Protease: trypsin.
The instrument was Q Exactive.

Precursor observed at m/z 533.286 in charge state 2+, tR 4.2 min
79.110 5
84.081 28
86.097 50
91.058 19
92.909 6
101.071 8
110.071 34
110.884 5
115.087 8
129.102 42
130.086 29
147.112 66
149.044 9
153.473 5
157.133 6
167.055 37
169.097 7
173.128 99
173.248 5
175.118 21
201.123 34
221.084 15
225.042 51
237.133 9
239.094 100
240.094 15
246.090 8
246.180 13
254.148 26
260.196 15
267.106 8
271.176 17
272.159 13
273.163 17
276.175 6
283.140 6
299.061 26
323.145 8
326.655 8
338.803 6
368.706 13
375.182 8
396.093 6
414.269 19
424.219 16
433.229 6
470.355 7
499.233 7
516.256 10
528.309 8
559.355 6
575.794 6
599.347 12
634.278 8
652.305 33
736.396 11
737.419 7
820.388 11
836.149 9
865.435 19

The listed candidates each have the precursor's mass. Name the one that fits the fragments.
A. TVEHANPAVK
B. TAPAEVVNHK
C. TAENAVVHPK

Option A.

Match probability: 99%
Peak assignments:
| m/z | ion |
|---|---|
| 147.112 | y1 |
| 246.180 | y2 |
| 414.269 | y4 |
| 528.309 | y5 |
| 599.347 | y6 |
| 736.396 | y7 |
| 368.706 | y7^2 |
| 433.229 | y8^2 |
| 201.123 | b2 |
| 652.305 | b6 |
| 326.655 | b6^2 |
| 375.182 | b7^2 |
| 820.388 | b8 |
| 129.102 | y1-H2O |
| 130.086 | y1-NH3 |
| 424.219 | y8-H2O^2 |
| 173.128 | a2 |
| 283.140 | internal ANP |
| 323.145 | internal HAN |
| 84.081 | immonium K-NH3 |
| 110.071 | immonium H |